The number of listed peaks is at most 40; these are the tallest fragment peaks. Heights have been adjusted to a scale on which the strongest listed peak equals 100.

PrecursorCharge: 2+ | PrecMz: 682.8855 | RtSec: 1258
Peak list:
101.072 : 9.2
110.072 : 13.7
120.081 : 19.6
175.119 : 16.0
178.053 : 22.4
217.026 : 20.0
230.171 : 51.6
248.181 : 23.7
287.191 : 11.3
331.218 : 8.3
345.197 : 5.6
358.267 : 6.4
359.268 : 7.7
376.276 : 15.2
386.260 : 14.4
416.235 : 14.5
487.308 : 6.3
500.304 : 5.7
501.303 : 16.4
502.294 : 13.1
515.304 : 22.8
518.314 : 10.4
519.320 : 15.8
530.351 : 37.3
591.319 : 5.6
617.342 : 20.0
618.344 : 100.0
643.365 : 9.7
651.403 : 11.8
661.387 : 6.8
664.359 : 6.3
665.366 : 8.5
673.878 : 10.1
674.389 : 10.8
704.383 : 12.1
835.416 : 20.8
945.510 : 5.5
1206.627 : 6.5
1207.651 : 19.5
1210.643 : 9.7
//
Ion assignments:
  376.276 y1 +K(tmt)
  530.351 y3 +PG
  661.387 y4 +M
  331.218 b1 +(tmt)-T
  704.383 b5
  835.416 b6 +M
  358.267 y1-H2O
  518.314 a3
  673.878 p-H2O 2+
  230.171 intact tag
Leading candidate: (tmt)-TNTSAMPGK(tmt) (confident, 99%)
Error: +2.1 ppm
Matched intensity: 28%
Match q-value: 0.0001

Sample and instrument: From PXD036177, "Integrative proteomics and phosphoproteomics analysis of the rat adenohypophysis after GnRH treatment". Species sampled: Rattus norvegicus. The study asks how gonadotropin-releasing hormone (GnRH) stimulation changes protein abundance and protein phosphorylation in the rat adenohypophysis, in relation to FSH synthesis and secretion. Male rats received a GnRH analog (gonadorelin) or served as negative controls, three pooled replicates per group. Samples were TMT-labelled, combined, fractionated by high-pH HPLC and analysed for the proteome and an IMAC-enriched phosphoproteome. Sample details: material: adenohypophysis; multiplexed conditions: negative control and GnRH (gonadorelin) treated. The sample was digested using trypsin. The spectra come from Q Exactive HF, and fragmentation was by HCD.